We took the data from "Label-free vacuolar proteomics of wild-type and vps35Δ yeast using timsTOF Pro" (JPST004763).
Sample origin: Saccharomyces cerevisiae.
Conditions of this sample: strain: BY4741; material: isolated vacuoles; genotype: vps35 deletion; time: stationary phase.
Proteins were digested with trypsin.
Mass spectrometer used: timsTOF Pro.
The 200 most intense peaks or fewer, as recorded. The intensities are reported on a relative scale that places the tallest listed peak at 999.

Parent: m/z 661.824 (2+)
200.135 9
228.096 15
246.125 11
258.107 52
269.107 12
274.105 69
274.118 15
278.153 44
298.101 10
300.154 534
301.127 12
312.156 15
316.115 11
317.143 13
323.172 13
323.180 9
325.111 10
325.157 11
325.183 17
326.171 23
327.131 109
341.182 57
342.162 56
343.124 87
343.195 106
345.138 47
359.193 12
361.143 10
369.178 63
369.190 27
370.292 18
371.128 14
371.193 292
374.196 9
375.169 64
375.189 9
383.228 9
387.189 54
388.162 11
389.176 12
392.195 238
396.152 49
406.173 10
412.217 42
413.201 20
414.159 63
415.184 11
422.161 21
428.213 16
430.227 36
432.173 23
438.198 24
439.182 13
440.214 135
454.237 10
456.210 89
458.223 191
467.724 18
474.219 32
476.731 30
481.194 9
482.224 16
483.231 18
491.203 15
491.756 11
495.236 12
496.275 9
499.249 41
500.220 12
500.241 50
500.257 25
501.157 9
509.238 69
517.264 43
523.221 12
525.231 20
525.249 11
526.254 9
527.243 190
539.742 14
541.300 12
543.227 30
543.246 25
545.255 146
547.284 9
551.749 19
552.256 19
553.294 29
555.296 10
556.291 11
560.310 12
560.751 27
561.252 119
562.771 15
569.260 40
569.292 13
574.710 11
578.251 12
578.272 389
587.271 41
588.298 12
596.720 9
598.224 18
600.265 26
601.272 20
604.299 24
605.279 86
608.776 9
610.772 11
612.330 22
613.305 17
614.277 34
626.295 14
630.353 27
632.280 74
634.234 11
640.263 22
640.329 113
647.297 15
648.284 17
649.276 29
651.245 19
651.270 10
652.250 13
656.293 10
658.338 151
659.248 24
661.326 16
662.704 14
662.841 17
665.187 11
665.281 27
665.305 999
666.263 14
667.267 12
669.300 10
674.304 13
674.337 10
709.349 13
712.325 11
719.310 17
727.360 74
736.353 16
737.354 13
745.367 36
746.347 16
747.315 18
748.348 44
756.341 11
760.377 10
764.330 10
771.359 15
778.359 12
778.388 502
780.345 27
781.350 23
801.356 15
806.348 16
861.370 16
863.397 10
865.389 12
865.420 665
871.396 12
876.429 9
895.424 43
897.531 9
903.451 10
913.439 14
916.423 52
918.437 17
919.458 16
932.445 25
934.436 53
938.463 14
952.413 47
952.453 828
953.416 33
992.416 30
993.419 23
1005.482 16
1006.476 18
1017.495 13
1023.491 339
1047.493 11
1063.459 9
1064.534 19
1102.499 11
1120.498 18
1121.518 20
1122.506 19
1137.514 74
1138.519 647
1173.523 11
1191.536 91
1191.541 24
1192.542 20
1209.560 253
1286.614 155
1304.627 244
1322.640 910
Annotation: 278.153 is y2 +MK | 392.195 is y3 +N | 578.272 is y4 +W | 665.305 is y5 +S | 778.388 is y6 +L | 865.420 is y7 +S | 952.453 is y8 +S | 476.731 is y8++ | 1023.491 is y9 +A | 1138.519 is y10 +D | 1209.560 is y11 +A | 605.279 is y11++ | 300.154 is b3 +IAD | 371.193 is b4 +A | 458.223 is b5 +S | 545.255 is b6 +S | 658.338 is b7 +L | 745.367 is b8 +S | 375.169 is y3-NH3 | 561.252 is y4-NH3 | 647.297 is y5-H2O | 648.284 is y5-NH3 | 760.377 is y6-H2O | 934.436 is y8-H2O | 467.724 is y8-H2O++ | 1005.482 is y9-H2O | 1120.498 is y10-H2O | 560.751 is y10-H2O++ | 1191.541 is y11-H2O | 440.214 is b5-H2O | 527.243 is b6-H2O | 640.329 is b7-H2O | 727.360 is b8-H2O | 913.439 is b9-H2O | 343.195 is a4 | 430.227 is a5 | 517.264 is a6 | 1322.640 is precursor | 246.125 is SW-CO internal | 258.107 is ADA internal | 274.105 is DAS internal | 274.118 is SW internal | 301.127 is WN internal | 345.138 is ADAS internal | 359.193 is ASSL internal | 375.189 is SSLS internal | 388.162 is SWN internal | 1192.542 is y11-H2O iso1
Ranked matches:
1. IADASSLSWNMK	99%
Modifications: none
Formula: C57H91N15O19S
Calculated mass: 1321.6336 Da
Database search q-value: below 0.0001